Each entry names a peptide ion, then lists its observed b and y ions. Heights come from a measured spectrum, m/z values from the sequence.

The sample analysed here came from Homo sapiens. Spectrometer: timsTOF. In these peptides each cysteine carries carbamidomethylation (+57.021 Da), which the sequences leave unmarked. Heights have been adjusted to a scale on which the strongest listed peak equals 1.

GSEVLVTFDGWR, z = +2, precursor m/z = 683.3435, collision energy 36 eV
373.172/0.94 b4
418.220/1.00 y3
486.256/0.81 b5
680.315/0.42 y5
781.363/0.53 y6
833.440/0.92 b8
880.431/0.63 y7
993.515/0.38 y8
1092.584/0.55 y9

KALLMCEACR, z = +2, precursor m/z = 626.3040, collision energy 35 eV
313.223/0.16 b3
557.348/0.08 b5
695.260/0.82 y5
826.300/0.70 y6
939.385/1.00 y7
1052.469/0.36 y8
1123.506/0.10 y9

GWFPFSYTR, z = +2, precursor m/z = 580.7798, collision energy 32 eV
244.108/0.59 b2
391.176/0.41 b3
439.230/0.72 y3
526.262/0.92 y4
673.330/0.65 y5
770.383/1.00 y6
917.452/0.57 y7

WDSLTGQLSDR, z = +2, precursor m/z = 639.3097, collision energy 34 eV
302.114/0.70 b2
377.178/0.90 y3
389.146/0.60 b3
490.262/0.94 y4
502.230/0.69 b4
618.321/1.00 y5
660.299/0.64 b6
675.342/0.68 y6
776.390/0.54 y7
788.357/0.47 b7
889.474/0.89 y8
976.506/0.72 y9
1091.533/0.38 y10

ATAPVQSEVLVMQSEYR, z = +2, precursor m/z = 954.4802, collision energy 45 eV
338.182/0.59 y2
440.250/0.45 b5
554.257/0.25 y4
568.309/0.31 b6
655.341/0.38 b7
682.315/0.91 y5
813.356/0.57 y6
883.452/0.25 b9
912.424/0.30 y7
996.536/0.63 b10
1025.508/1.00 y8
1095.604/0.46 b11
1124.577/0.41 y9
1253.620/0.27 y10
1340.651/0.28 y11
1468.710/0.18 y12

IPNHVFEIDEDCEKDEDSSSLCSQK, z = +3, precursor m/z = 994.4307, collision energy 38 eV
462.246/0.41 b4
561.314/1.00 b5
635.318/0.50 y5
837.425/0.20 b7
896.414/0.76 y8
950.509/0.19 b8

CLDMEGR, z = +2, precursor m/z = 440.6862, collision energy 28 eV
232.140/0.11 y2
274.122/0.13 b2
361.183/0.06 y3
389.149/0.09 b3
492.223/0.34 y4
607.250/1.00 y5
720.334/0.40 y6

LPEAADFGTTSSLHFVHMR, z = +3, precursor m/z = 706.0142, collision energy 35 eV
340.187/0.32 b3
411.224/0.57 b4
513.769/0.53 y8^2
686.843/0.58 y12^2
689.355/0.41 y5
760.377/0.76 y13^2
817.891/0.85 y14^2
826.414/0.48 y6
853.409/0.38 y15^2
888.928/0.65 y16^2
939.498/0.24 y7
953.449/1.00 y17^2
1026.530/0.08 y8
1113.562/0.42 y9